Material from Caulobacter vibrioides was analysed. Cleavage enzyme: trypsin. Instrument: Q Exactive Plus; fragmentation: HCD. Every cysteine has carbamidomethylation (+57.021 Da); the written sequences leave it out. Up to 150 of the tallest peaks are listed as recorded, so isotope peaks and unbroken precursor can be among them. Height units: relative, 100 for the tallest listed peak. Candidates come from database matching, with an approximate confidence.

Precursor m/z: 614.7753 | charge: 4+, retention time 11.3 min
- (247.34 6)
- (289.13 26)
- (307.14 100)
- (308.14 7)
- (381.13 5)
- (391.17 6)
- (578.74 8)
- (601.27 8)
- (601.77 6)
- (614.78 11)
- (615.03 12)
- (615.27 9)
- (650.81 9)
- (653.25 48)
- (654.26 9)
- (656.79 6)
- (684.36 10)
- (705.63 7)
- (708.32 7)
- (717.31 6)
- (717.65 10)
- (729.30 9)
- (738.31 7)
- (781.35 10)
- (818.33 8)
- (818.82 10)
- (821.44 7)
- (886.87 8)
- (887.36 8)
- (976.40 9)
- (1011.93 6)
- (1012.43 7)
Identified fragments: 307.14 y(2), 653.25 y(6), 781.35 y(7), 391.17 y(7)^2+, 578.74 y(10)^2+, 656.79 y(12)^2+, 738.31 y(13)^2+, 818.33 y(14)^2+, 886.87 y(15)^2+, 705.63 y(18)^3+, 729.30 y(19)^3+, 684.36 b(7), 821.44 b(8), 601.27 b(11)^2+, 650.81 b(12)^2+, 717.31 b(20)^3+, 289.13 y(2)-H2O, 614.78 p^4+, 308.14 y(2) isotope, 601.77 b(11)^2+ isotope, 615.03 p^4+ isotope, 615.27 p^4+ 2nd isotope, 654.26 y(6) isotope, 717.65 b(20)^3+ isotope
Peptide matches:
  KAAAENVHCYGVNTCKGSSDCK | high
Calculated mass: 2455.0679 Da; Bonds covered: 11 of 21; Measured neutral mass: 2455.072 Da; Order taken from the database: K1-A3, E5-V7, N13-C15, G17-D20, C21-K22